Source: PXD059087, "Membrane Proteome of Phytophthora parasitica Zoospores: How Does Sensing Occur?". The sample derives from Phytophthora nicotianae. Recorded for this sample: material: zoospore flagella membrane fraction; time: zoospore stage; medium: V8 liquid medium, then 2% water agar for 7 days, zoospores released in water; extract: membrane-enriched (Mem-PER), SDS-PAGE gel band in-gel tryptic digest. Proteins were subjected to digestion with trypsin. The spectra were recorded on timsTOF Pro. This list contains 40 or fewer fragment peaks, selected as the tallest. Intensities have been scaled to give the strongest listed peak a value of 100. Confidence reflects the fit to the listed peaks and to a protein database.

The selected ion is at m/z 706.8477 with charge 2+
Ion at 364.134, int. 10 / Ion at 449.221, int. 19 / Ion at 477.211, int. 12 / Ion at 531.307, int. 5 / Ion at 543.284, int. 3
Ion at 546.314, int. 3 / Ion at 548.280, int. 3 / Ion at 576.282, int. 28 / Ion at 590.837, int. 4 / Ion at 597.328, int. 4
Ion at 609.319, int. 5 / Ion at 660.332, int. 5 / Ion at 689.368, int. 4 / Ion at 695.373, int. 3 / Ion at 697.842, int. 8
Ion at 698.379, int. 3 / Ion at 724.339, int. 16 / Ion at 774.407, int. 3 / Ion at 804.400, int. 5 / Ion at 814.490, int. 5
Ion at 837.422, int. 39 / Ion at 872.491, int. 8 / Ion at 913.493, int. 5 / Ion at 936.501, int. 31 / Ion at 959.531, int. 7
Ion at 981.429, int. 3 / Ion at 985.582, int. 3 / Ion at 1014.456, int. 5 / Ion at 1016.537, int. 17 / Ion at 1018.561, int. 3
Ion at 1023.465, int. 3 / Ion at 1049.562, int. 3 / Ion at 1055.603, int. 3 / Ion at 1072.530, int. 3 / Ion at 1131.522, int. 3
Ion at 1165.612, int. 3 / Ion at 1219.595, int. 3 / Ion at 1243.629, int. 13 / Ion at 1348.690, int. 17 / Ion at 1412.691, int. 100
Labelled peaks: 609.319 -> y5; 724.339 -> y6; 837.422 -> y7; 936.501 -> y8; 1049.562 -> y9; 364.134 -> b3; 477.211 -> b4; 576.282 -> b5; 689.368 -> b6; 804.400 -> b7; 872.491 -> y8-CH4SO; 985.582 -> y9-CH4SO; 449.221 -> a4; 697.842 -> p-H2O²⁺; 1412.691 -> p
Sequence: (-17.03)-QHDIVLDAM(+15.99)FPK
Assignment confidence: 90%
Chemical formula: C64H97N15O19S
Calculated mass: 1411.6806 Da
Explained intensity: 69%
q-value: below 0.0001
Measured neutral mass: 1411.681 Da
Residues whose order the peaks leave open: Q1-D3, A8-K12